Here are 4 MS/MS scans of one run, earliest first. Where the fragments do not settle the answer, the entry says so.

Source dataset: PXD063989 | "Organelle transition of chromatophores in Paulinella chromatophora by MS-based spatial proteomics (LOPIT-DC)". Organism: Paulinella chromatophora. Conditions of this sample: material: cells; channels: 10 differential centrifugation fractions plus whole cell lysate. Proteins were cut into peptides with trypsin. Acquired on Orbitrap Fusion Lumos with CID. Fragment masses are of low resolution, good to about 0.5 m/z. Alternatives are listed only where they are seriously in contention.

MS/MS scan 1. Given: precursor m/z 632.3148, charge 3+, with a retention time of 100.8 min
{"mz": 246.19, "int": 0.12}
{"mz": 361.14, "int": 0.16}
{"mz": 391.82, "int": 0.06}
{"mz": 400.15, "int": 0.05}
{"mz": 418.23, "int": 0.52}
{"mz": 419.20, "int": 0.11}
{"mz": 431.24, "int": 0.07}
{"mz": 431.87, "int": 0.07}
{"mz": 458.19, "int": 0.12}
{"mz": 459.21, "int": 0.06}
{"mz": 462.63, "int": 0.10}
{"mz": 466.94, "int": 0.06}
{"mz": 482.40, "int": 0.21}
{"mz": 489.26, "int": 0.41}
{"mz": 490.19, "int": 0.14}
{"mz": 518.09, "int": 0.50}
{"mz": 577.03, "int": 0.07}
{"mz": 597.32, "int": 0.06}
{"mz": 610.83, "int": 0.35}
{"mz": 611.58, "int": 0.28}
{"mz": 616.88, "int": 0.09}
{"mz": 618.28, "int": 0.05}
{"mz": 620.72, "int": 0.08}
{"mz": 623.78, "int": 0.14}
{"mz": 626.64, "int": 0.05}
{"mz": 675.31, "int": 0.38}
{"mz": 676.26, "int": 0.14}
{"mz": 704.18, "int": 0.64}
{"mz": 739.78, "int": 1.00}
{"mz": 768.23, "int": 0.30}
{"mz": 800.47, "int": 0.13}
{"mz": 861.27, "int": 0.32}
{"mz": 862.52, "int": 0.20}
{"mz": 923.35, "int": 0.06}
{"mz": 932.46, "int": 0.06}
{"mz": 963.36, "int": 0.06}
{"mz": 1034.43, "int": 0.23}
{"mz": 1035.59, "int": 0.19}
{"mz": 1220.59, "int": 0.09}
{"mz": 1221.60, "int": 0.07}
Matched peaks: y2 +AR (246.19); y3 +N(deam) (361.14); y4 +G (418.23); y5 +A (489.26); y6 +W (675.31); y7++ +W (431.24); y8 +A (932.46); y8++ (466.94); y10++ +GY (577.03); b2 +(tmt)-DL (458.19); b6 (800.47); b7 +Y (963.36); b7++ (482.40); b8 +A (1034.43); b8++ (518.09); b9 +W (1220.59); b9++ (610.83); b10++ +W (704.18); b11++ +A (739.78); b12++ +G (768.23); y4-H2O (400.15); y11-H2O++ (618.28); y7 or b14++ (861.27); precursor-H2O+++ (626.64); y4 isotope (419.20); y5 isotope (490.19); y6 isotope (676.26); b9 isotope (1221.60)
Peptide: (tmt)-DLPSTGYAWWAGN(deam)AR - strong, 95%
Mods: a TMT 6/10/11-plex tag on the N-terminus and deamidation on N13
Order taken from the database: D1-L2, P3-T5, A14-R15

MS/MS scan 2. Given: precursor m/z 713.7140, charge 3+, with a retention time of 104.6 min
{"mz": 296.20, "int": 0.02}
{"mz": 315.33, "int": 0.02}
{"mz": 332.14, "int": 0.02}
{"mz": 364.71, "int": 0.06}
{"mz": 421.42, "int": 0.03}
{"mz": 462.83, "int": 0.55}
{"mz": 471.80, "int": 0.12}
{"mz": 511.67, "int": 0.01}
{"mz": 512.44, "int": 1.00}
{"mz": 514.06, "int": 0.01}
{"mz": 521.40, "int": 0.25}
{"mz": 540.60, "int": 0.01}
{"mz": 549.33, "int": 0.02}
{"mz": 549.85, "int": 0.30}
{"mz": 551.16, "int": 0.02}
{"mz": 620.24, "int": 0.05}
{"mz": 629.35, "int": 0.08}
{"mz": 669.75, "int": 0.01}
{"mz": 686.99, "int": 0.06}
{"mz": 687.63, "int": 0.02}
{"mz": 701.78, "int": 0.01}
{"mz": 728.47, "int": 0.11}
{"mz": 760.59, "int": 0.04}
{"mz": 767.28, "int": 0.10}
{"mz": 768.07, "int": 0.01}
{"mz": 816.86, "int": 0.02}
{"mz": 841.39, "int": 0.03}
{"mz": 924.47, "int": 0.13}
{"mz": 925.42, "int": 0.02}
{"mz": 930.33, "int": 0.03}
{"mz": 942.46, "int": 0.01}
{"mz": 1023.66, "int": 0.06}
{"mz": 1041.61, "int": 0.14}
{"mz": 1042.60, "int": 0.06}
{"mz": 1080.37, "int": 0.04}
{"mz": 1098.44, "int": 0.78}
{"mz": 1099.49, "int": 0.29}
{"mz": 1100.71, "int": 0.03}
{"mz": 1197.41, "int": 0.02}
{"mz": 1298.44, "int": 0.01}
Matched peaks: y5 (620.24); y6 +F (767.28); y7 +Y (930.33); y9 +PA (1098.44); y9++ (549.85); b4 (629.35); b4++ (315.33); b5 +V (728.47); b5++ (364.71); b6 +I (841.39); b6++ (421.42); b7++ +T (471.80); b8 +V (1041.61); b8++ (521.40); b11++ +PAY (686.99); b12++ +F (760.59); y9-H2O (1080.37); b7-H2O (924.47); b8-H2O (1023.66); b8-H2O++ (512.44); b7-H2O isotope (925.42); b8 isotope (1042.60); y9 isotope (1099.49)
Peptide: (tmt)-VTQAVITVPAYFN(deam)DSQR - moderate, 80%; (tmt)-VTQAVITVPAYFNDSQ(deam)R - very weak, 15%

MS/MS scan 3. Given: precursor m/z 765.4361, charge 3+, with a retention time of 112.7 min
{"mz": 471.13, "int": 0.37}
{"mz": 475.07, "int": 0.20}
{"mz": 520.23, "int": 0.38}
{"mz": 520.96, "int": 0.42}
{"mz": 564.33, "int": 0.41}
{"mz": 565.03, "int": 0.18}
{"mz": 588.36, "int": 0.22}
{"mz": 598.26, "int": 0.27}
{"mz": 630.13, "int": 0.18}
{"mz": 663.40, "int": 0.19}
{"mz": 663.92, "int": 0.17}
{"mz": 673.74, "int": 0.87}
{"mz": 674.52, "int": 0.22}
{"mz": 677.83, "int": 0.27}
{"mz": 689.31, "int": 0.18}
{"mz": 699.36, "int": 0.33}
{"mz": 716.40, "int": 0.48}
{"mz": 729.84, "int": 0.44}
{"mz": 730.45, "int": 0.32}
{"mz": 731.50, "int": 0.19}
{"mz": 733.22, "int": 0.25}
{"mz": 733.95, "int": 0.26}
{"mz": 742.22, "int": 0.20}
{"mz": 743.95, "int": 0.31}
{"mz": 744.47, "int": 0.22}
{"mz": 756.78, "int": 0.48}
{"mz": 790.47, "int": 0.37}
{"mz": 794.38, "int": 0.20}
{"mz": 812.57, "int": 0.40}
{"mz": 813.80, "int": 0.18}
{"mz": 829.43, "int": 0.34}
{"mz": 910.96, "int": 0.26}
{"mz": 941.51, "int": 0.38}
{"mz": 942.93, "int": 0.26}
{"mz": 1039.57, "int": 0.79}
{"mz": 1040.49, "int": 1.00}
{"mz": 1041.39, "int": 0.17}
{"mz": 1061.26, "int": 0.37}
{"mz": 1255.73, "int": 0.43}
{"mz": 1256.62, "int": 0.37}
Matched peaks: y4 (475.07); y5 +I (588.36); y6 +Q (716.40); y7 +L (829.43); y9 +PI (1039.57); y9++ (520.23); y12++ +N(deam)AQ (677.83); y13++ +E (742.22); b4 (598.26); b5 +T (699.36); b6 +I (812.57); b7 +E (941.51); b9++ +N(deam)A (564.33); b10 +Q (1255.73); y17-H2O++ or b15++ (910.96); b10 isotope (1256.62)
Peptide: (tmt)-IIAATIEN(deam)AQPILQIDNAR - strong, 85%; (tmt)-IIAATIENAQ(deam)PILQIDNAR - very weak, 10%
Mods: a TMT 6/10/11-plex tag on the N-terminus and deamidation on N8
Order taken from the database: I1-A4, N8-A9, P11-I12, D16-R19

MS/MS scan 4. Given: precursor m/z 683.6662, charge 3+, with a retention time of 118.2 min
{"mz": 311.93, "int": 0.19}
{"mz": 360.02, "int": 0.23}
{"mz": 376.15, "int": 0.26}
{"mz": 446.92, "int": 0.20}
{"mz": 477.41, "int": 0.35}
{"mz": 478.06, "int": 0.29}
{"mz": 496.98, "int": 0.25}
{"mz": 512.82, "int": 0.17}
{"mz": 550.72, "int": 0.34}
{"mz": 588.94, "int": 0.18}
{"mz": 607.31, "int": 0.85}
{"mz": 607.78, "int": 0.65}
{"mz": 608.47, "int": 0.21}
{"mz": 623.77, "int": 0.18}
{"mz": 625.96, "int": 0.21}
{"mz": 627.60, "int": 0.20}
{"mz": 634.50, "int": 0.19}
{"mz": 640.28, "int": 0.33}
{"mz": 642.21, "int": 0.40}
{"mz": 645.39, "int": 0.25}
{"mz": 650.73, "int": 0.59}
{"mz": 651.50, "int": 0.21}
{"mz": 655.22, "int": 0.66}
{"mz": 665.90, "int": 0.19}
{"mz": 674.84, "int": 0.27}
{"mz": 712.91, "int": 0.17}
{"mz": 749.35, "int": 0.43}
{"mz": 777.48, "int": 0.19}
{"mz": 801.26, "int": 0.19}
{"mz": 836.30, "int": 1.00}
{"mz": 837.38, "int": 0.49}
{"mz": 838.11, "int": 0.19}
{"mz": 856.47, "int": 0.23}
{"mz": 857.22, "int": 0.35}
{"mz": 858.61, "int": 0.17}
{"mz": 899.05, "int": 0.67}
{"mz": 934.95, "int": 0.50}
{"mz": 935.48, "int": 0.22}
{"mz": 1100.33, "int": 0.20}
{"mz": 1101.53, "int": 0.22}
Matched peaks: y6 (749.35); y7 +S (836.30); b4 (627.60); b6 +ND (856.47); b7++ +P (477.41); b8++ +F (550.72); b9++ +I (607.31); b10++ +S (650.73); b14++ (899.05); b15++ +A (934.95); b7-H2O (935.48); y7 isotope (837.38)
Peptide: (tmt)-VNAINDPFISADYM(ox)AY - strong, 90%
Mods: a TMT 6/10/11-plex tag on the N-terminus and oxidation on M14
Peptide ends: one end was not made by the enzyme
Order taken from the database: V1-I4, N5-D6, A11-M14